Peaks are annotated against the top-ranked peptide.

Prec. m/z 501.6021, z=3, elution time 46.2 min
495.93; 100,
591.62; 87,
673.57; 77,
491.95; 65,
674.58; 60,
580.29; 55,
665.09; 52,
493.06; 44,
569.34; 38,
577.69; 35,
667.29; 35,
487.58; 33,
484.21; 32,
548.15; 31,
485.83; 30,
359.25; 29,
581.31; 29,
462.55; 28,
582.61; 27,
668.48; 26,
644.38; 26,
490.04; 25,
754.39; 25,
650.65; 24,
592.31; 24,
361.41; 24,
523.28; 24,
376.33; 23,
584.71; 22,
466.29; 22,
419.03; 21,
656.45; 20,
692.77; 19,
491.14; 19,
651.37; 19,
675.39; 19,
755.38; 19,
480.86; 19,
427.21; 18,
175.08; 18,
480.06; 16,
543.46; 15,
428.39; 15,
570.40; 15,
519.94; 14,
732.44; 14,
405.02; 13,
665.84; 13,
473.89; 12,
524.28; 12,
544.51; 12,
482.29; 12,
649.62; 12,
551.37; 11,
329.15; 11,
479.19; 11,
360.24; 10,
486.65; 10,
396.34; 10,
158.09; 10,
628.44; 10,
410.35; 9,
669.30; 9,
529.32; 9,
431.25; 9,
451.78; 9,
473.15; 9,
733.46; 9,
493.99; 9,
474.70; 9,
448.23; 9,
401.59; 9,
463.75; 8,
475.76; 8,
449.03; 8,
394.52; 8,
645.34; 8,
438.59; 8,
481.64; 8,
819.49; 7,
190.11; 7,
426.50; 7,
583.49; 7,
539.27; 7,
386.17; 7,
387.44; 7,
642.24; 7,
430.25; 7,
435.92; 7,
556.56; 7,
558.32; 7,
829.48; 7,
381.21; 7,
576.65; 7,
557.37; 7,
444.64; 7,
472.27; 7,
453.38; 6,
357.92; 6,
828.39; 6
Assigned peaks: 175.08 (y1+ +R), 466.29 (y4+ +GSF), 523.28 (y5+ +G), 580.29 (y6+ +G), 667.29 (y7+ +S), 754.39 (y8+ +S), 386.17 (b1+ +[TMT6plex]-R), 462.55 (b6++), 548.15 (b9++ +GGG), 591.62 (b10++ +S), 665.09 (b11++ +F), 732.44 (b4-NH3+), 819.49 (b5-NH3+), 558.32 (a3+), 495.93 (precursor-H2O+++)
Plausible peptides: {"[TMT6plex]-RISYSSGGGSFR": "99%"}
Molecular formula: C62[13C]4H104N19[15N]O20 | Theoretical neutral mass: 1501.7840 Da | Precursor error: +0.3 ppm | Share of listed intensity explained: 27% | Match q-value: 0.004 | Source protein: Keratin, type II cytoskeletal 5 (Krt5, Q922U2) | Residues: 70-81 | Species: Mus musculus | Residues whose order the peaks leave open: I2-Y4

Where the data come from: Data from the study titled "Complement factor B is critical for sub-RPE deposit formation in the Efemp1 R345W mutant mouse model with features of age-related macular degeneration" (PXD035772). Sample from Mus musculus. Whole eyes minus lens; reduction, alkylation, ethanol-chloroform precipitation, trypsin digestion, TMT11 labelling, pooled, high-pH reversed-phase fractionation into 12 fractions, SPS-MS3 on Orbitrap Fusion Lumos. The proteins were cleaved with trypsin. Data were collected with CID fragmentation on Orbitrap Fusion Lumos. MS2 resolution: low (0.5 m/z tolerance).